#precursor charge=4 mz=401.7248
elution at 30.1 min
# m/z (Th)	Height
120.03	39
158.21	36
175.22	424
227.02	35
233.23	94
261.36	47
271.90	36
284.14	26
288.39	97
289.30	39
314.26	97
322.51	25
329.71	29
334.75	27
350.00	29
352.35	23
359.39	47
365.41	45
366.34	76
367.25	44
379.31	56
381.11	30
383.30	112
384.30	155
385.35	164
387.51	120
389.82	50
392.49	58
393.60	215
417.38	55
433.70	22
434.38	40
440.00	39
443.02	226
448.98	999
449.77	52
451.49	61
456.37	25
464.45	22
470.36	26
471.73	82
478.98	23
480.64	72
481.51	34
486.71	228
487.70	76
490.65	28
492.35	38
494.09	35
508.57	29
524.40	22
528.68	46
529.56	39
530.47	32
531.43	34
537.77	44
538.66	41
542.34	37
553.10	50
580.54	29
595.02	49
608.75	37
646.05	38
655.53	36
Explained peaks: 175.22 is y(1), 288.39 is y(2), 417.38 is y(3), 387.51 is y(6)^2, 448.98 is y(11)^3, 486.71 is y(12)^3, 261.36 is b(2), 233.23 is a(2)
Best candidate: FIKEANQKDIEIR
Est. probability: 0.98

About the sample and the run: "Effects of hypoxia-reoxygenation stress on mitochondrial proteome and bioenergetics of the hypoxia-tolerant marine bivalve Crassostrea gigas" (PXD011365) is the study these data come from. The sample originates from Magallana gigas. Conditions of this sample: material: gill mitochondria. Enzyme: trypsin. Fragmentation method: CID. The fragment scans are low resolution (about ±0.5 m/z).